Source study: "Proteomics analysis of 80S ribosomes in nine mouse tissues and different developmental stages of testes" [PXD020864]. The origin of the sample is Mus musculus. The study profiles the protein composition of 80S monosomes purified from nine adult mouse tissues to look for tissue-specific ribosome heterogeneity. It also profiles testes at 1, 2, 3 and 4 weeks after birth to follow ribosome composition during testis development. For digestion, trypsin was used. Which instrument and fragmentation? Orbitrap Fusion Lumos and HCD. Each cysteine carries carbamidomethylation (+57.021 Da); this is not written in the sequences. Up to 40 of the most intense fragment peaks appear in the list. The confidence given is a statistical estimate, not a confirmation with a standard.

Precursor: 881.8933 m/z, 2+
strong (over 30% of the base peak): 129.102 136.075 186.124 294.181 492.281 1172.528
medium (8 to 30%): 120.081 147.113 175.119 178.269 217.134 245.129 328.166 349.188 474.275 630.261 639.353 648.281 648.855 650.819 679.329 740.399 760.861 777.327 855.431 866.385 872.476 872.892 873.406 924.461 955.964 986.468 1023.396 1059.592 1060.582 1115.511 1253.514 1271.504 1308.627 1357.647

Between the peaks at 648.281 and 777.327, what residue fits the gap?
The gap is 129.046, which matches glutamate (E), residue mass 129.043.

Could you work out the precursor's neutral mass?
1761.772 Da. Working: subtract the proton mass 1.00728 from the m/z, then multiply by 2.

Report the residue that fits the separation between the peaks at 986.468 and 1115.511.
Taking the difference yields 129.043, in agreement with glutamate (E), residue mass 129.043.

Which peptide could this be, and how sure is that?
[Gln->pyro-Glu]-QMYGKGEMDTFPTFK (prob. 99%)

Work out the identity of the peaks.
imm(F) = 120.081, y1-H2O = 129.102, imm(Y) = 136.075, y1 = 147.113, internal GK = 186.124, internal FP-CO = 217.134, internal FP = 245.129, y2 = 294.181, internal YGK = 349.188, y4-H2O = 474.275, y4 = 492.281, y5 = 639.353, b6 = 648.281, y11++ = 650.819, y12++ = 679.329, y6 = 740.399, y13++ = 760.861, b7 = 777.327, y7 = 855.431, parent-H2O++ = 872.892, y8 = 986.468, b9 = 1023.396, y9 = 1115.511, y10 = 1172.528, b11-H2O = 1253.514, b11 = 1271.504, y12 = 1357.647

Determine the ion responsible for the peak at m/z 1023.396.
The signal at m/z 1023.396 corresponds to b9, namely the first 9 residues (QMYGKGEMD), charge 1+.